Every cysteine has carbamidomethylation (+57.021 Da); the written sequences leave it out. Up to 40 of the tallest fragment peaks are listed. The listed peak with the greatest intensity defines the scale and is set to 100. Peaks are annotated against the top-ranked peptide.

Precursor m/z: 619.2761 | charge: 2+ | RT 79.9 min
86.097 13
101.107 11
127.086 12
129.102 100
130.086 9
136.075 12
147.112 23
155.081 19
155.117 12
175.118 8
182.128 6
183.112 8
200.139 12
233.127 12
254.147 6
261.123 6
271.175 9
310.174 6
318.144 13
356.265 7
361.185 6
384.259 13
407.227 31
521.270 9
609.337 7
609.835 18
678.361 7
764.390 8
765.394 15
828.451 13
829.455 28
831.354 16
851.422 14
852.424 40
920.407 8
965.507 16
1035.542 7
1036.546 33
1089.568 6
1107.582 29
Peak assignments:
m/z 147.112: y1 +K
m/z 920.407: y8
m/z 155.081: b2 +GP
m/z 318.144: b3 +Y
m/z 129.102: y1-H2O
m/z 130.086: y1-NH3
m/z 831.354: y7-H2O
m/z 127.086: a2
m/z 101.107: imm K
m/z 136.075: imm Y
Matches: {"GPYAW(+15.99)DVDGNK": 0.35}
Neutral mass: 1236.538 Da

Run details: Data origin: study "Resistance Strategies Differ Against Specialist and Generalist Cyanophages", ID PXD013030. For digestion, trypsin was used. Spectra were acquired by HCD fragmentation; the instrument was Q Exactive.